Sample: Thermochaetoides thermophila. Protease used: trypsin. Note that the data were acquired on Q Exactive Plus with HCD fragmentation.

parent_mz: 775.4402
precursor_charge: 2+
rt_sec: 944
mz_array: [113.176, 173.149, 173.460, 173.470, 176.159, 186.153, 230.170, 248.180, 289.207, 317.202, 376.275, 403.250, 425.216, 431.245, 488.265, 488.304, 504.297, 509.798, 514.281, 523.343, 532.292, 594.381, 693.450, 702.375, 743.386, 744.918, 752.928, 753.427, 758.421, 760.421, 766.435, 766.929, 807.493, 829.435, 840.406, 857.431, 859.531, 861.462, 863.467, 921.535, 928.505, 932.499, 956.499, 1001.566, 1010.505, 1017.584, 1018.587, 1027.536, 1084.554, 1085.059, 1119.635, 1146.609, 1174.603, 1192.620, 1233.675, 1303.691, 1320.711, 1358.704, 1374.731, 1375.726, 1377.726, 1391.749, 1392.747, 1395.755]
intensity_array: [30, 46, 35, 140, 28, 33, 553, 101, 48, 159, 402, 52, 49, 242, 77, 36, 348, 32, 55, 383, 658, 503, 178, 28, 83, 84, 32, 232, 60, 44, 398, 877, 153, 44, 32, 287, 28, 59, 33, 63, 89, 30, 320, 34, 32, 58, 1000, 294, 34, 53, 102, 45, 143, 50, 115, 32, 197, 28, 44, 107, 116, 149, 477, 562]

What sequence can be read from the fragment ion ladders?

Precursor (2+) at m/z 775.4402: neutral mass 1548.866 Da.

The y series is read from the C-terminus and starts from water plus a proton (19.018):
y1 376.275: +357.257 = K(+229.16)
y2 523.343: +147.068 = F
y3 594.381: +71.038 = A
y4 693.450: +99.069 = V
y5 807.493: +114.043 = N
y6 921.535: +114.042 = N
y7 1018.587: +97.052 = P
y8 1119.635: +101.048 = T
y9 1233.675: +114.040 = N
Whole peptide (MH+) minus the last y ion: 316.20 = S with the terminal +229.16

b ladder as read from the N-terminus, with a proton (1.007) as the base:
b1 317.202: +316.195 = S with the terminal +229.16
b2 431.245: +114.043 = N
b3 532.292: +101.047 = T
b5 743.386: +211.094 = a gap that fits N + P (order open)
b6 857.431: +114.045 = N
b7 956.499: +99.068 = V
b8 1027.536: +71.037 = A
b9 1174.603: +147.067 = F
MH+ minus water minus the last b ion: 357.26 = K(+229.16)

Result: [+229.1629]-SNTPNNVAFK[+229.1629], 1548.867 Da (calculated).

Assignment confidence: 99%
Matched peaks:
- 230.170: intact tag
- 289.207: a1
- 317.202: b1
- 376.275: y1
- 403.250: a2
- 425.216: int PNNV
- 431.245: b2
- 504.297: a3
- 509.798: y7^2
- 514.281: b3-18
- 523.343: y2
- 532.292: b3
- 594.381: y3
- 693.450: y4
- 743.386: b5
- 766.435: prec-18^2
- 766.929: prec-17^2
- 807.493: y5
- 829.435: a6
- 840.406: b6-17
- 857.431: b6
- 921.535: y6
- 928.505: a7
- 956.499: b7
- 1001.566: y7-17
- 1010.505: b8-17
- 1018.587: y7
- 1027.536: b8
- 1119.635: y8
- 1146.609: a9
- 1174.603: b9
- 1233.675: y9